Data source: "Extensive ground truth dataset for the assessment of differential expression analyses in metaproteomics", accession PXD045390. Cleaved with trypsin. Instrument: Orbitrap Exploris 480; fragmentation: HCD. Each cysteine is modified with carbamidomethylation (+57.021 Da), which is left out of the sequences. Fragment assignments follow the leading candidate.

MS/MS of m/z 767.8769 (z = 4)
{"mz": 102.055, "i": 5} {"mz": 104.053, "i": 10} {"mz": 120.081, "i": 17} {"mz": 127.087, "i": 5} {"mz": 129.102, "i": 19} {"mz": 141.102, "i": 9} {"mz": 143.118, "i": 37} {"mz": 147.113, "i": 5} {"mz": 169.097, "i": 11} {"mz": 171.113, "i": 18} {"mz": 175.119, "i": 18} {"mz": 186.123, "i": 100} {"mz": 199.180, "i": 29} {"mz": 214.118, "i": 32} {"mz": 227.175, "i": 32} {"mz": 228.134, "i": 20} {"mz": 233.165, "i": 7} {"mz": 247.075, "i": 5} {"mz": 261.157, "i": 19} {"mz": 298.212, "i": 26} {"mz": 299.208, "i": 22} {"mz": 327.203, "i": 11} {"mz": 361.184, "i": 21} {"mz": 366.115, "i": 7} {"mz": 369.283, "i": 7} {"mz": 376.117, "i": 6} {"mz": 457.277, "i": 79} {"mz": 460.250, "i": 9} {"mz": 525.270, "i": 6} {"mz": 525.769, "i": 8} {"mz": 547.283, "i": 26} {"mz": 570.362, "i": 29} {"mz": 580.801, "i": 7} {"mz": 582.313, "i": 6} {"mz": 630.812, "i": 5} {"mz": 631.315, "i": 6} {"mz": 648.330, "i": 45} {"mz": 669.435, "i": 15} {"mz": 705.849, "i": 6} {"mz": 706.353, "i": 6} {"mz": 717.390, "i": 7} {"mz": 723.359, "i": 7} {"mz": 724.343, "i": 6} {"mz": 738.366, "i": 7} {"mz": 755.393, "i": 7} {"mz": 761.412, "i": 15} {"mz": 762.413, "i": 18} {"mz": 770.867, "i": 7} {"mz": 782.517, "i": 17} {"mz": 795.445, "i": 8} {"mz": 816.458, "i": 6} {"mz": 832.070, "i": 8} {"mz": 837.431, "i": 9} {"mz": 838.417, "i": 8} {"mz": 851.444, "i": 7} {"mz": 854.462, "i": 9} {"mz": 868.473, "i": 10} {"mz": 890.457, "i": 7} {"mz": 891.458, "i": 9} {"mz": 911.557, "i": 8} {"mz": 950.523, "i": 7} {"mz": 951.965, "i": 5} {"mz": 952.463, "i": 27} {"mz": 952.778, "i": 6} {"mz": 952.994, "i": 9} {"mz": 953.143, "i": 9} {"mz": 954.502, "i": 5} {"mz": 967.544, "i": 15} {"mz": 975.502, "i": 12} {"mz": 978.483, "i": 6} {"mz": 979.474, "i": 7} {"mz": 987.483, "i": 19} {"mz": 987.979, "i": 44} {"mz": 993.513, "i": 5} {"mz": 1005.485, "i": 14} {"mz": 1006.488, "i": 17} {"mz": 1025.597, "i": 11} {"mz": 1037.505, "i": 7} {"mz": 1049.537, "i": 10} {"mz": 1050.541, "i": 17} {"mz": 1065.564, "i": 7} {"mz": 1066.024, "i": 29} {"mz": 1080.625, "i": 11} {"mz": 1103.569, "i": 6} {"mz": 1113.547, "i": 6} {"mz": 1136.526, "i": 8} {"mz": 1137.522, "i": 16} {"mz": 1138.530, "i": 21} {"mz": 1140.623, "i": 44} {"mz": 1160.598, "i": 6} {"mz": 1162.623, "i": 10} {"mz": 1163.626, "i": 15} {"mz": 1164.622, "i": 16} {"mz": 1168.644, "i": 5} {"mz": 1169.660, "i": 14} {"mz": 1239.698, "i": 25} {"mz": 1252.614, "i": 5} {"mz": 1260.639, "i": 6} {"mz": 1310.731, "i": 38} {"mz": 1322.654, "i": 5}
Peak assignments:
mz,ion
102.055,Imm-E
120.081,Imm-F
175.119,y1
186.123,a2
214.118,b2
361.184,b3
630.812,y10 2+
631.315,y10 2+ M+1
717.390,y6
816.458,y7
832.070,y22 3+
952.463,y16 2+
978.483,b18 2+
1037.505,y18 2+
1113.547,y9
1252.614,b12
1260.639,y10
Putative IDs: {"NVFITPHDAAVSEENALFCHVETQIAR": 0.90}
Modifications: only the fixed ones
Calculated mass: 3067.4822 Da
Error: -1.2 ppm
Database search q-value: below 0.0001
Protein match: 2-hydroxyacid dehydrogenase (RL0189, Q1MMX4)
Residues: 276-302
Taxon: Rhizobium johnstonii
Measured neutral mass: 3067.478 Da
Residues whose order the peaks leave open: N1-V2, I4-T5, P6-A9, A10-V11, E13-L17, C19-H20, E22-A26
Likely co-fragmented peptide: GLGVAEVSHQAIMDELTSVADR, 3+, precursor 766.72. Ions: b2 171.113, b3 228.134, b4 327.203, y4 460.250, y5 547.283, y6 648.330, y7 761.412, y8 890.457, y9 1005.485, b11 1049.537, y10 1136.526, b12 1162.623